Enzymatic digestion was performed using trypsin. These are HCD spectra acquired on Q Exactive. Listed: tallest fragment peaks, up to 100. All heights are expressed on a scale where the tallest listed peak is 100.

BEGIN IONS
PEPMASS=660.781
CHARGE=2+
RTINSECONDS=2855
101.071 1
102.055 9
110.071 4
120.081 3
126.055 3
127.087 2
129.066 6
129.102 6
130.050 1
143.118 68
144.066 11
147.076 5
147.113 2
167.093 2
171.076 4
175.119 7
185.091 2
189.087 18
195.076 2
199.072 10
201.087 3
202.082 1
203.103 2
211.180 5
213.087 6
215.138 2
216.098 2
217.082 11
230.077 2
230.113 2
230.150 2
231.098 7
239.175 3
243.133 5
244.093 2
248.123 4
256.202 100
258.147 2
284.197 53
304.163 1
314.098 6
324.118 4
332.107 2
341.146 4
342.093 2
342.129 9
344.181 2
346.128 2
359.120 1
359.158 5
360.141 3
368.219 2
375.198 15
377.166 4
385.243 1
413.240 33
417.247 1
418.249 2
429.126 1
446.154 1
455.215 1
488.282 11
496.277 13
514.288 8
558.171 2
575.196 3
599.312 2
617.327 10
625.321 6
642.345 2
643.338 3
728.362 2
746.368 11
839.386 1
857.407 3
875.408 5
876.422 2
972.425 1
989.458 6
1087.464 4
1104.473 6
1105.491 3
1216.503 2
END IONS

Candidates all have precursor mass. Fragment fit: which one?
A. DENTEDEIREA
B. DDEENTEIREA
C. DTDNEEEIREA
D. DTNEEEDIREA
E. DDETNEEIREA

C fits best. Matched b and y ions: 4 for A, 3 for B, 11 for C, 4 for D and 5 for E.

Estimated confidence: 99%
Ions assigned: 102.055 [imm. E], 189.087 [a2], 199.072 [b2-H2O], 201.087 [y2-H2O], 217.082 [b2], 314.098 [b3-H2O], 332.107 [b3], 359.120 [int. DNE], 375.198 [y3], 429.126 [b4-NH3], 446.154 [b4], 488.282 [y4], 558.171 [b5-NH3], 575.196 [b5], 599.312 [y5-H2O], 617.327 [y5], 728.362 [y6-H2O], 746.368 [y6], 857.407 [y7-H2O], 875.408 [y7], 972.425 [y8-NH3], 989.458 [y8], 1087.464 [y9-NH3], 1104.473 [y9]